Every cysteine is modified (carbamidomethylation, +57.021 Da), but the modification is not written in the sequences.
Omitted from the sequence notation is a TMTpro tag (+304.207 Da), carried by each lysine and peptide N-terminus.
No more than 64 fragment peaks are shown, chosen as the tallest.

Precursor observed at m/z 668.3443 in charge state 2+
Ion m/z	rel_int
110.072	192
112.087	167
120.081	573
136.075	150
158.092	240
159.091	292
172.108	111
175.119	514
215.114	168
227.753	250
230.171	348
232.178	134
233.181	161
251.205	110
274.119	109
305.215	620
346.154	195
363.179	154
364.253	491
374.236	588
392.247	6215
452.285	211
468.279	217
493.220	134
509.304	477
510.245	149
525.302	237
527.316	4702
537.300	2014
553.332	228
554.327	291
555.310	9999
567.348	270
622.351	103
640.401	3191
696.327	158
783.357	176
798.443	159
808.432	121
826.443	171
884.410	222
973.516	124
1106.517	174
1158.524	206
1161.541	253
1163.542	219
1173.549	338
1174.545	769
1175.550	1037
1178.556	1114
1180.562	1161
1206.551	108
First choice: FTSWFMGR
Confidence: 0.90
Modified residues: only the fixed ones | Chemical formula: C57[13C]7H91N13[15N]2O14S | Calculated mass: 1334.6766 Da | Share of listed intensity explained: 12% | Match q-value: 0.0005 | From protein: B9 domain-containing protein 1 (B9D1, Q9UPM9) | Location: 133-140 | Species: Homo sapiens | Precursor neutral mass: 1334.674 Da
Annotation:
m/z 112.087: R-NH3 immonium
m/z 120.081: F immonium
m/z 158.092: y1-NH3
m/z 159.091: W immonium
m/z 175.119: y1
m/z 215.114: y2-NH3
m/z 305.215: cleaved tag
m/z 346.154: y3-NH3
m/z 363.179: y3
m/z 452.285: b1
m/z 493.220: y4-NH3
m/z 510.245: y4
m/z 553.332: b2
m/z 622.351: b3-H2O
m/z 696.327: y5
m/z 783.357: y6
m/z 798.443: a4
m/z 808.432: b4-H2O
m/z 826.443: b4
m/z 884.410: y7
m/z 973.516: b5

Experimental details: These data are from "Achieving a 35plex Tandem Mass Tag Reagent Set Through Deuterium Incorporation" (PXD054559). Taxonomy: Homo sapiens. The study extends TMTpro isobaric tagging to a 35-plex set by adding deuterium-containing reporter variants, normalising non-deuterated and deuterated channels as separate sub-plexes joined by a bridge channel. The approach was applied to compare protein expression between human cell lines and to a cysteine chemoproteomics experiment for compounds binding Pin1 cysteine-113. Conditions of this sample: material: cells. The digest was prepared with trypsin. The fragments were produced by HCD.